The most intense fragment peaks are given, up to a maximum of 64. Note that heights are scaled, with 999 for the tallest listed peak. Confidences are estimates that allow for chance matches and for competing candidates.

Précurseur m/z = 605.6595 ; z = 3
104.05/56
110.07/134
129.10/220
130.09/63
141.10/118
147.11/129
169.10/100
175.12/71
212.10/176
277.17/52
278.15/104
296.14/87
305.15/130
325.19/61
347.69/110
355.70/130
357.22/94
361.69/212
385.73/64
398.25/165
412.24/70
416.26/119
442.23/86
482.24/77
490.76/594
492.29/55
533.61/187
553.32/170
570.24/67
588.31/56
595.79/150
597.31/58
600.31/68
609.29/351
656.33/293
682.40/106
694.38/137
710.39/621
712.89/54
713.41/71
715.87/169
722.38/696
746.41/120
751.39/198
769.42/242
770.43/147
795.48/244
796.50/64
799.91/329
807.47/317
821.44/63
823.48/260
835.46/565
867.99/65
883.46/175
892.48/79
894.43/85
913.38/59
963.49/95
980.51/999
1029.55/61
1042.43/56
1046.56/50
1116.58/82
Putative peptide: RHPSMLIPNLCHGLAR - 0.99
Mods: none; Chemical formula: C78H131N27O19S2; Error: +0.6 ppm; Share of listed intensity explained: 55%; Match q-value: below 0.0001; Organism: Akkermansia muciniphila; Neutral mass: 1813.957 Da; Residues the ladder does not order: R1-M5, G13-A15
Marked peaks: 104.05 imm(M), 110.07 imm(H), 175.12 y1+, 212.10 int PN, 277.17 y5++, 296.14 b5-H2O++, 305.15 b5++, 325.19 int IPN, 361.69 b6++, 416.26 y4+, 442.23 y8++, 482.24 y9-NH3++, 490.76 y9++, 553.32 y5+, 609.29 b5+, 656.33 y6+, 694.38 a6+, 722.38 b6+, 769.42 y7+, 807.47 a7+, 835.46 b7+, 883.46 y8+, 963.49 y9-NH3+, 980.51 y9+, 1046.56 b9+

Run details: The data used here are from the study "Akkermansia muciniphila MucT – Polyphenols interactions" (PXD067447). The sample derives from Akkermansia muciniphila ATCC BAA-835. Experimental condition: strain: MucT (ATCC BAA-835); material: cells; medium: basal medium; treatment: vehicle control; time: 21 h. enzyme=trypsin. MS/MS on Orbitrap Exploris 480, fragmentation by HCD.